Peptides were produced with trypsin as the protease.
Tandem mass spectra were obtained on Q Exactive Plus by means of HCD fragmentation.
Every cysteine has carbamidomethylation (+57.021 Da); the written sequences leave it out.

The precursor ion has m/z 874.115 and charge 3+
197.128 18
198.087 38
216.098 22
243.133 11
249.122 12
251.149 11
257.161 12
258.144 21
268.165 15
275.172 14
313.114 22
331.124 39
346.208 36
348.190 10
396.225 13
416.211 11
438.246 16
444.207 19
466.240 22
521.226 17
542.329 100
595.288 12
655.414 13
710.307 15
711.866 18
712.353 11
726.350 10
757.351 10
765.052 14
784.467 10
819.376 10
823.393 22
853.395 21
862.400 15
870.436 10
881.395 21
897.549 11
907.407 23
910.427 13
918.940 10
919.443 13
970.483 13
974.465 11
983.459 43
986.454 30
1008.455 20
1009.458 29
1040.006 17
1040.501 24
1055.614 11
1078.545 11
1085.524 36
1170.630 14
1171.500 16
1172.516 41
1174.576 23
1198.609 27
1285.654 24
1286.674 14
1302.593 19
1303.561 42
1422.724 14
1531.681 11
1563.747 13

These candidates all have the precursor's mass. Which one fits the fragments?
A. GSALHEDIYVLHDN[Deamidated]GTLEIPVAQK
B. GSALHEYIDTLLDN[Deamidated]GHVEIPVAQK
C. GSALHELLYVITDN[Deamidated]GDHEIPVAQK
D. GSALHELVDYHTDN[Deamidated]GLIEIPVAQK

A, GSALHEDIYVLHDN[Deamidated]GTLEIPVAQK. Matching the b and y ions to the spectrum gives 23 for A, 12 for B, 11 for C and 14 for D.

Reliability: 98%
Ion assignments:
y2 +QK 275.172
y3 +A 346.208
y5 +PV 542.329
y6 +I 655.414
y7 +E 784.467
y8 +L 897.549
y10 +GT 1055.614
y11 +N[Deamidated] 1170.630
y12 +D 1285.654
y13 +H 1422.724
y13++ 711.866
b3 +GSA 216.098
b5 +LH 466.240
b6 +E 595.288
b7 +D 710.307
b8 +I 823.393
b9 +Y 986.454
b10 +V 1085.524
b11 +L 1198.609
b16++ 862.400
b17++ +L 918.940
b18++ +E 983.459
b19++ +I 1040.006
y2-H2O 257.161
y2-NH3 258.144
b3-H2O 198.087
b16-H2O++ 853.395
b17-NH3++ 910.427
b18-H2O++ 974.465
a5 438.246
internal PV 197.128
internal LE 243.133
internal LH 251.149
internal PVA 268.165
internal PVAQ 396.225
internal EDIY 521.226
b17++ isotope 919.443
b19++ isotope 1040.501